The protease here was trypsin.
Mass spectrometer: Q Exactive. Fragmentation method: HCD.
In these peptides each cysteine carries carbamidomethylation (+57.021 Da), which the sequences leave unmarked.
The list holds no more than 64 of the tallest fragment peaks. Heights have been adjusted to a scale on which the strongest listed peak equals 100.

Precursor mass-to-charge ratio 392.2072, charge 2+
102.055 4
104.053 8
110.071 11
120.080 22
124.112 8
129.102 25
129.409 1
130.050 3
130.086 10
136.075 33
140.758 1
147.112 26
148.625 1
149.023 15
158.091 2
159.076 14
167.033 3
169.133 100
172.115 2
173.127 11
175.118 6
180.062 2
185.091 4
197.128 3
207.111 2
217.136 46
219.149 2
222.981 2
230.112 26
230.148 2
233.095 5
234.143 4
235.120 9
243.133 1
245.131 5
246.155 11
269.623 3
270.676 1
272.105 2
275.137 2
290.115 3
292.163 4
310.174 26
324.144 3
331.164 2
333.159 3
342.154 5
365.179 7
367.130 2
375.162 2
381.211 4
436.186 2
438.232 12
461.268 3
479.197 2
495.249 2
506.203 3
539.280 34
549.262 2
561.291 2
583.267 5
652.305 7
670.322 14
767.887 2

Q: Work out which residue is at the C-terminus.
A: The residue is lysine (K).

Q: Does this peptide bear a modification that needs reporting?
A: No, none to report.

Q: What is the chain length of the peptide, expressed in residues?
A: Number of residues: 7.

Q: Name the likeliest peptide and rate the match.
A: LMTGAYK, high, 99%

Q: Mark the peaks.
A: imm. M = 104.053, y1-H2O = 129.102, y1-NH3 = 130.086, imm. Y = 136.075, y1 = 147.112, a2 = 217.136, internal TGA = 230.112, b2 = 245.131, internal MTG-H2O = 272.105, internal MTG = 290.115, y2-H2O = 292.163, y2 = 310.174, y3 = 381.211, y4 = 438.232, y5 = 539.280, y6-H2O = 652.305, y6 = 670.322

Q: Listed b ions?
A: b2.